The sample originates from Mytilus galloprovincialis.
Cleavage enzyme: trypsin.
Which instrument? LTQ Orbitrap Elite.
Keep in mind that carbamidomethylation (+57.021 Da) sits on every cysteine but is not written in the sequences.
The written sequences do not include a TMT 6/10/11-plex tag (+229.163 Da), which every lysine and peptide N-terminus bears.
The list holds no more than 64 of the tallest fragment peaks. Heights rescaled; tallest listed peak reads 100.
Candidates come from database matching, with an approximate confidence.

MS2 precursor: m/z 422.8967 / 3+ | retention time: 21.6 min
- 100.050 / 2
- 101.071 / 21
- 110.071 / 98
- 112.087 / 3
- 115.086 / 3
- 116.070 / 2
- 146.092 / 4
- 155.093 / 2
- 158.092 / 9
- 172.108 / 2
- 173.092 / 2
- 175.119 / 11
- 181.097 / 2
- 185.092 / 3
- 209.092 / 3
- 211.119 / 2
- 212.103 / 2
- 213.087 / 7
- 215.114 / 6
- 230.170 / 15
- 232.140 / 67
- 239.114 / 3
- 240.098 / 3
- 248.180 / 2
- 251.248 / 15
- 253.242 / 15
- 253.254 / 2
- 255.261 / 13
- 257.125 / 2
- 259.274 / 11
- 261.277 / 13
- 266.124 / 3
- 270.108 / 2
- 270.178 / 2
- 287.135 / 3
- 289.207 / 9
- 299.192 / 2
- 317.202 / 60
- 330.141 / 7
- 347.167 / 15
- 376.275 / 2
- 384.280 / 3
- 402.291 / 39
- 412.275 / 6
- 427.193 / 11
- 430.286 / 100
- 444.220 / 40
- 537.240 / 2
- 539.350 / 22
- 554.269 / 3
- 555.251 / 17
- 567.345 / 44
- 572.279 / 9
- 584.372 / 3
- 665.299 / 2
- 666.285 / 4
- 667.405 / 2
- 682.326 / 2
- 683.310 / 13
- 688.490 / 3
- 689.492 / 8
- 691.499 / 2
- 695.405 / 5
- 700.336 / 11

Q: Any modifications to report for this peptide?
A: The answer is no.

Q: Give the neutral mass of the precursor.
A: 1265.668 Da, obtained as 3 × (m/z − 1.00728).

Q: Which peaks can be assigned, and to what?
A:
mz,ion
101.07,imm. Q
110.07,imm. H
112.09,imm. R-NH3
158.09,y_1-NH3+
175.12,y_1+
185.09,internal PD-CO
213.09,internal PD
215.11,y_2-NH3+
230.17,intact tag
232.14,y_2+
257.13,internal QQ
266.12,internal HQ
270.11,internal PDG
289.21,a_1+
317.20,b_1+
330.14,y_3-NH3+
347.17,y_3+
402.29,a_2+
412.28,b_2-H2O+
427.19,y_4-NH3+
430.29,b_2+
444.22,y_4+
539.35,a_3+
554.27,y_5-H2O+
555.25,y_5-NH3+
567.35,b_3+
572.28,y_5+
667.41,a_4+
682.33,y_6-H2O+
683.31,y_6-NH3+
695.41,b_4+
700.34,y_6+

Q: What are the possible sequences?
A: SLHQQPDGR (prob. 0.99)

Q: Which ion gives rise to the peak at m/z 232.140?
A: The annotation at m/z 232.140 is y_2+, which stands for the last 2 residues (GR), charge 1+.